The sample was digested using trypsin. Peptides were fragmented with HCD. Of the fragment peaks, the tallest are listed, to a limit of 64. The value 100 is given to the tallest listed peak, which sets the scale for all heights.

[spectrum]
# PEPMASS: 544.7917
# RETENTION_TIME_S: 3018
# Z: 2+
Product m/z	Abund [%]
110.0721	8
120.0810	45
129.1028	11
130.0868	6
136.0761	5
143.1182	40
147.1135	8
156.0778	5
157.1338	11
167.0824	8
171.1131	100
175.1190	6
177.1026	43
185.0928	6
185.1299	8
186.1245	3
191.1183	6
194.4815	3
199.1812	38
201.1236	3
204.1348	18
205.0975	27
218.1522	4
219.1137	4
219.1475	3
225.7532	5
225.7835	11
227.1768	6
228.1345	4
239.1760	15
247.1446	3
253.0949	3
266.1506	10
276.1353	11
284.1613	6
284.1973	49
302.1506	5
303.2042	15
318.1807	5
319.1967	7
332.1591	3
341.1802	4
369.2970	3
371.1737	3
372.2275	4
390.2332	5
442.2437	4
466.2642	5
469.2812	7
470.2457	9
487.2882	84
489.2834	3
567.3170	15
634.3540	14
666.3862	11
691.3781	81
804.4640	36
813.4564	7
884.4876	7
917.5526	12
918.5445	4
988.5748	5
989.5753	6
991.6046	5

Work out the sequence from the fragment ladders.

The neutral mass calculated from the precursor m/z 544.7917 and charge 2+ is 1087.569 Da.

y ions, from the C-terminus, starting at water plus a proton (19.018):
y1 147.1135: +128.0957 = K
y2 218.1522: +71.0387 = A
y3 319.1967: +101.0445 = T
y4 466.2642: +147.0675 = F
y5 567.3170: +101.0528 = T
y6 666.3862: +99.0692 = V
y7 813.4564: +147.0702 = F
y8 884.4876: +71.0312 = A
Subtracting the last y ion from MH+: 204.09 = a mass that would fit F + G

The b ions, taken from the N-terminus, build up from a proton (1.007):
b2 205.0975: +204.0902 = a mass that would fit F + G
b3 276.1353: +71.0378 = A

What the steps support is <gap 204.0902>AFVTFTAK; they leave the rest open.

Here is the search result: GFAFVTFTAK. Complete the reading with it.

204.0902 = GF (calculated 204.090)
The peptide's calculated mass is 1087.570 Da.

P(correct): 99%
Explained peaks: imm F at 120.0810, a2 at 177.1026, b2 at 205.0975, y5 at 567.3170, b3 at 276.1353, y1-H2O at 129.1028, y6 at 666.3862, y1 at 147.1135, y7 at 813.4564, y3 at 319.1967, y8 at 884.4876, y1-NH3 at 130.0868, y5 2+ at 284.1613, int AFV at 318.1807, y4 at 466.2642, y2 at 218.1522, y2-NH3 at 201.1236
Further peaks fit a co-eluting peptide: VALIGFPSVGK, 2+, precursor 544.33. Ions: b2 at 171.1131, y2 at 204.1348, b3 at 284.1973, y3 at 303.2042, y4 at 390.2332, y5 at 487.2882, y6 at 634.3540, y7 at 691.3781, y8 at 804.4640, y9 at 917.5526